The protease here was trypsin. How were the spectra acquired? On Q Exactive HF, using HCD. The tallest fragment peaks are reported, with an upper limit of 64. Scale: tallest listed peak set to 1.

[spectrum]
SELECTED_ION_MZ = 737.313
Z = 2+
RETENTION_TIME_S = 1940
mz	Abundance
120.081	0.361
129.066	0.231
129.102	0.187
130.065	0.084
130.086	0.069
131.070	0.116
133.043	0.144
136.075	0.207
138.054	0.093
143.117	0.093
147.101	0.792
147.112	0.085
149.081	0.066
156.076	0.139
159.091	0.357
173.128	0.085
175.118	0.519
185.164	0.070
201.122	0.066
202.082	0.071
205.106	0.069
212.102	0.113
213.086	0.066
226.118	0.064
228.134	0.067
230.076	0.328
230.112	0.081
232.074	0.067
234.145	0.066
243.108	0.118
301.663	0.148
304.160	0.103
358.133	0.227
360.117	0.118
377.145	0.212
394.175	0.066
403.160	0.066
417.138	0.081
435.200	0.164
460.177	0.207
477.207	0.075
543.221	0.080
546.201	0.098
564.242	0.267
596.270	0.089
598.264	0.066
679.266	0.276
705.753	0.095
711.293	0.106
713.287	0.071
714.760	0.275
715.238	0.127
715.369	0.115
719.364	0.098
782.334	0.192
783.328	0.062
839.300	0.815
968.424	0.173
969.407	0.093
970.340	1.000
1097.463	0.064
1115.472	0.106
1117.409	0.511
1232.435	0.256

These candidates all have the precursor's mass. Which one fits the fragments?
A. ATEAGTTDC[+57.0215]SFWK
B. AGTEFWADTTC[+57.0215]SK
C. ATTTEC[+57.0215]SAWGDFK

The peptide is AGTEFWADTTC[+57.0215]SK (B). b and y ion matches: 1 for A, 10 for B and 1 for C.

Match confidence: probable
Annotation: imm F (120.081); b2 (129.066); y1-18 (129.102); y1-17 (130.086); imm C(cam) (133.043); y1 (147.112); imm W (159.091); b3-18 (212.102); b3 (230.112); y2 (234.145); y3-17 (377.145); y3 (394.175); y4-18 (477.207); int(TEFW) (564.242); y5 (596.270); y6 (711.293); y7 (782.334); y8 (968.424); y9-18 (1097.463); y9 (1115.472)